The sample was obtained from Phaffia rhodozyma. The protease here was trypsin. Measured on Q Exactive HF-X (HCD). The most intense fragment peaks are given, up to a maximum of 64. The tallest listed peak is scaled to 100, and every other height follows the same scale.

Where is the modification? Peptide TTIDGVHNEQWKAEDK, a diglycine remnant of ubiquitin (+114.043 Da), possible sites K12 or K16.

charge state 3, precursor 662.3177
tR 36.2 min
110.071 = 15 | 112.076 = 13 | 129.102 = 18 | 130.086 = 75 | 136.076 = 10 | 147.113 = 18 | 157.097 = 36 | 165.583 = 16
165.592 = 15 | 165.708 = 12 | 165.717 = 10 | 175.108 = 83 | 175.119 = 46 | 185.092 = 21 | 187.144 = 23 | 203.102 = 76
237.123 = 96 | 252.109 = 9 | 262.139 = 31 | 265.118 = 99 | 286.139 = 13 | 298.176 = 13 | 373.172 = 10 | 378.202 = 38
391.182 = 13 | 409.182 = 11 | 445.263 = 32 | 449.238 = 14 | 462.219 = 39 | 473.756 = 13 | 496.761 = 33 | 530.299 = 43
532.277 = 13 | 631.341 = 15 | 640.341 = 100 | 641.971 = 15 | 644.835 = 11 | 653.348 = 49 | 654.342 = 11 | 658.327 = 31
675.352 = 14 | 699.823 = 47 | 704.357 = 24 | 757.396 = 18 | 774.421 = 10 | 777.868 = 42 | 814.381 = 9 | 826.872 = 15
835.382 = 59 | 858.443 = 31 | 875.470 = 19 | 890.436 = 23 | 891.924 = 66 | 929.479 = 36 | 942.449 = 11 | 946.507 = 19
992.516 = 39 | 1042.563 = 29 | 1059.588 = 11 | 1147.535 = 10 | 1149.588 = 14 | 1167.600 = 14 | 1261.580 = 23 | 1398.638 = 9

site: K12 | peptide: TTIDGVHNEQWK[+114.0429]AEDK. The ions y1 at 147.113, y2 at 262.139 and y4 at 462.219 fit K12 and not K16.

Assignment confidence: 99%
Peaks accounted for: 110.071 -> Imm-H, 129.102 -> y1-H2O, 130.086 -> y1-NH3, 147.113 -> y1, 175.108 -> a2, 185.092 -> b2-H2O, 203.102 -> b2, 262.139 -> y2, 286.139 -> internal IDG, 298.176 -> b3-H2O, 373.172 -> y3-H2O, 391.182 -> y3, 409.182 -> internal DGVH, 462.219 -> y4, 699.823 -> y10^2, 704.357 -> y5, 777.868 -> y12^2, 826.872 -> y13-NH3^2, 835.382 -> y13^2, 890.436 -> y6, 891.924 -> y14^2, 942.449 -> y15^2, 1147.535 -> y8, 1261.580 -> y9, 1398.638 -> y10